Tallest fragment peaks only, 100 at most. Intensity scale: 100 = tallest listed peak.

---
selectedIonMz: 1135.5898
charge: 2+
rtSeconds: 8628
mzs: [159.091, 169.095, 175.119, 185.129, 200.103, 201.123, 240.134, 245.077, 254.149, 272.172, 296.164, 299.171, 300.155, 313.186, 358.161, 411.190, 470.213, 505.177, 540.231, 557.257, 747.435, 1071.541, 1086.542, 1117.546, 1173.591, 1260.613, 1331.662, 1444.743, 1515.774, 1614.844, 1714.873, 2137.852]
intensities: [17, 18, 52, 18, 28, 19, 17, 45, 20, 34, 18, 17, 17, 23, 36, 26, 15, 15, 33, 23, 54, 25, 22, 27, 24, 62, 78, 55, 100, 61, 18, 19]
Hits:
#1 QALDEVVALASSHSDATLSSLR, probability 99%
Molecular formula: C95H160N28O36
Monoisotopic mass: 2269.1550 Da
Matched intensity: 79%
Cleavages seen: 13 of 21
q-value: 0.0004
Taxon: Chlamydomonas reinhardtii
Precursor neutral mass: 2269.165 Da
Residues whose order the peaks leave open: D4-E5, H13-D15, A16-L21
Assigned peaks: y1 at 175.12, internal AL at 185.13, b2 at 200.10, internal LS at 201.12, internal DE at 245.08, b3-NH3 at 296.16, internal ALD at 300.16, b3 at 313.19, internal LDE at 358.16, b4-NH3 at 411.19, b5-NH3 at 540.23, b5 at 557.26, y7 at 747.44, y21++ at 1071.54, y10 at 1086.54, y11 at 1173.59, y12 at 1260.61, y13 at 1331.66, y14 at 1444.74, y15 at 1515.77, y16 at 1614.84

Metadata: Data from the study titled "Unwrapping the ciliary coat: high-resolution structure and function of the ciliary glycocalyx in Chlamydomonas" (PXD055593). Sampled organism(s): Chlamydomonas reinhardtii. Conditions of this sample: strain: M32; genotype: wild type; material: isolated cilia. Protease used: trypsin. Recorded with HCD fragmentation (instrument: Q Exactive HF).